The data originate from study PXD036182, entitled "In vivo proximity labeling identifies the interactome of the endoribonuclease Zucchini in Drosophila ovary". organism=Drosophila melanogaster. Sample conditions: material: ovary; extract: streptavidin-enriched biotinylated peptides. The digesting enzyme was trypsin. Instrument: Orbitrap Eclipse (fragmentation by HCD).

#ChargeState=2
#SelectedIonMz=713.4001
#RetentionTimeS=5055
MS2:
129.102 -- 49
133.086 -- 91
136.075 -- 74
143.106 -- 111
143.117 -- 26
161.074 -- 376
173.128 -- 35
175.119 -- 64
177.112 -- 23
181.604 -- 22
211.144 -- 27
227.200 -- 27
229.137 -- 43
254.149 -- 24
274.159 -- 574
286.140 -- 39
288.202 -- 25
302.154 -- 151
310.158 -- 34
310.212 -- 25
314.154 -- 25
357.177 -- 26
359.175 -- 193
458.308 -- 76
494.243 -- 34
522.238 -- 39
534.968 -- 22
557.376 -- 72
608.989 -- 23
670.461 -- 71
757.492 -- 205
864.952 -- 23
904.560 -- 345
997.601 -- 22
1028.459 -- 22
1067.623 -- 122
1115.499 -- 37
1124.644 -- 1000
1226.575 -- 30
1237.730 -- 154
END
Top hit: [Carbamidomethyl]-MLGYFSLVGLLR - 80%; or M[Carbamidomethyl]LGYFSLVGLLR - 5%
The site of the modification is ambiguous.
Source protein: Eukaryotic translation initiation factor 3 subunit L (eIF3l, Q9VTU4)
Position in protein: 239-250
Observed mass: 1424.786 Da
Matched peaks for the first candidate: imm(Y) (136.08), a1+ (161.07), y1+ (175.12), a2+ (274.16), y2+ (288.20), b2+ (302.15), b3+ (359.18), y4+ (458.31), a4+ (494.24), b4+ (522.24), y5+ (557.38), y6+ (670.46), y7+ (757.49), y8+ (904.56), y9+ (1067.62), y10+ (1124.64), y11+ (1237.73)